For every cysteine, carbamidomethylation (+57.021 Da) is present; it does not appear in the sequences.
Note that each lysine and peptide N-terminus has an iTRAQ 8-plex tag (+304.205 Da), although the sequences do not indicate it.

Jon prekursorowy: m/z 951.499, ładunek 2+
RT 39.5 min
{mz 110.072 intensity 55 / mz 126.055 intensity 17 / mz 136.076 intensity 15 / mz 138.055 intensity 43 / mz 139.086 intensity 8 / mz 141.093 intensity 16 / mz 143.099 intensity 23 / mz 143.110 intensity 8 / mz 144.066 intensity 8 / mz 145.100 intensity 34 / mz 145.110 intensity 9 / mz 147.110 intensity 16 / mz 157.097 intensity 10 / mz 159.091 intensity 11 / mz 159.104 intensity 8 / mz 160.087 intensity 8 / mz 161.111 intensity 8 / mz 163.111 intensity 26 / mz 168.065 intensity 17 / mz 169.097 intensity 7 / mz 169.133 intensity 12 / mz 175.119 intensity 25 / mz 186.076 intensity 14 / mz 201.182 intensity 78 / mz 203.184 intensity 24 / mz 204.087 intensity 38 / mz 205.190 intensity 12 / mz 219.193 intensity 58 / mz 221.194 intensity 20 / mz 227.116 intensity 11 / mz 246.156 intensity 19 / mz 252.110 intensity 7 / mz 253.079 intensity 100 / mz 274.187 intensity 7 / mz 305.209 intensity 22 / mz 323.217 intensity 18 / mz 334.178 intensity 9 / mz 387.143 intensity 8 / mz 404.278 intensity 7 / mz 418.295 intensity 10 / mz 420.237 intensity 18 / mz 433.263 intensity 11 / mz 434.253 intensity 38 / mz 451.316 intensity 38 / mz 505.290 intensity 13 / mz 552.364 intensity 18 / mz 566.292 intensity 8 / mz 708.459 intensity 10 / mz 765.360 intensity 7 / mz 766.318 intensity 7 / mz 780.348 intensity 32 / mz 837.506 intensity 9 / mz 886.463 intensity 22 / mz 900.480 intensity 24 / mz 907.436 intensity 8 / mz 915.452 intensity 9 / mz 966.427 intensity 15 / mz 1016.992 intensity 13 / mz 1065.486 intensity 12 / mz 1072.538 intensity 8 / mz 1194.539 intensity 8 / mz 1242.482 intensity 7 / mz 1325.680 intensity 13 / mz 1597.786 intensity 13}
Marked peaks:
  451.316 y1 +K
  552.364 y2 +T
  708.459 y4 +GV
  837.506 y5 +E
  434.253 b1 +E
  505.290 b2 +A
  780.348 b4 +CD
  966.427 b5 +W
  1065.486 b6 +V
  1194.539 b7 +E
  159.091 immonium W
Proposed peptide: EACDWVEGVTK (prob. 99%)
Elemental formula: C69[13C]14H132N20[15N]2O26S
Monoisotopic mass: 1900.9814 Da
Cleavages seen: 8 of 10
Protein match: Transgelin (C7M84_003918, A0A423TLY4)
Position in protein: 58-68
Protein's organism: Penaeus vannamei
Order taken from the database: C3-D4, G8-V9

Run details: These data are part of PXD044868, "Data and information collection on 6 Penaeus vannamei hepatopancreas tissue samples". Species sampled: Penaeus vannamei. The protease here was trypsin. What were the spectra measured on? Q Exactive HF.